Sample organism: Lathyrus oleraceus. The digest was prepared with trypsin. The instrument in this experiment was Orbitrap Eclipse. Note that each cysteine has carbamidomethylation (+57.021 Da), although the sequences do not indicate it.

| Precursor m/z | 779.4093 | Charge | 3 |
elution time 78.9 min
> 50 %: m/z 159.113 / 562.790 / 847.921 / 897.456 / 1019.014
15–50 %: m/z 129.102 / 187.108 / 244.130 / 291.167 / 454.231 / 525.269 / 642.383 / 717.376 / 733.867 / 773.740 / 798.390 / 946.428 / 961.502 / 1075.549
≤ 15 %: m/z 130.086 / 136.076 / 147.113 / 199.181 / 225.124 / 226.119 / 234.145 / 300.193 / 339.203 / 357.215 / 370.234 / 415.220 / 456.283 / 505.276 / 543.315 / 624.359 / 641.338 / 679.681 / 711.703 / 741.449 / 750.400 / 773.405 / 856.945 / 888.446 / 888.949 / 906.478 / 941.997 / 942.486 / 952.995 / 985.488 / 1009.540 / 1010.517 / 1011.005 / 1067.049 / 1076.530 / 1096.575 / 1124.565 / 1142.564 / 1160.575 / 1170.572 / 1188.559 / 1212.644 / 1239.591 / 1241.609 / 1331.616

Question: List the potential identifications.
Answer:
- SVLDKVVENIDDRTQVAYGSK | very high, 99%

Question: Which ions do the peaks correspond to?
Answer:
847.92	y15^2
897.46	y16^2
159.11	a2
562.79	y10^2
1019.01	y18^2
961.50	y17^2
717.38	y19^3
1075.55	y19^2
129.10	y1-18
187.11	b2
798.39	y14^2
291.17	y3
642.38	b6
454.23	y4
773.74	precursor-17^3
733.87	y13^2
244.13	int. DK
525.27	y5
234.15	y2
505.28	y9^2
456.28	int. VLDK
136.08	Imm-Y
415.22	b4
147.11	y1
1009.54	y9
773.41	precursor-18^3
679.68	y18^3
357.22	int. LDK
942.00	b17^2
1124.57	y10
543.32	b5
741.45	b7
130.09	y1-17
906.48	b16^2
300.19	b3
1212.64	b11
888.95	y16-17^2
1239.59	y11
1067.05	y19-17^2
750.40	y20^3
888.45	y16-18^2
953.00	y17-17^2
856.95	b15^2